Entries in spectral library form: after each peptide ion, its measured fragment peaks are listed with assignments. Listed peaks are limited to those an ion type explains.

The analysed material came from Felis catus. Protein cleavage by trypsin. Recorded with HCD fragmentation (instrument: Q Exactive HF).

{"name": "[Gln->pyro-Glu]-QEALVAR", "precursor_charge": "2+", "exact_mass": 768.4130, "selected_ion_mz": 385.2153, "Mz": [72.082,84.045,86.097,101.072,102.056,112.087,157.133,158.093,171.113,175.119,185.129,213.088,229.130,241.082,246.156,312.121,345.225,458.313,529.347], "h": [2328,1200,10000,164,211,207,1089,617,214,5430,587,278,910,581,4246,740,4209,1209,1063], "ann": ["immonium V","a1","immonium L/I","immonium Q","immonium E","immonium R-17","int AL-28","y1-17","int VA","y1","int AL","a2","y2-17","b2","y2","b3","y3","y4","y5"]}
Reliability: 99%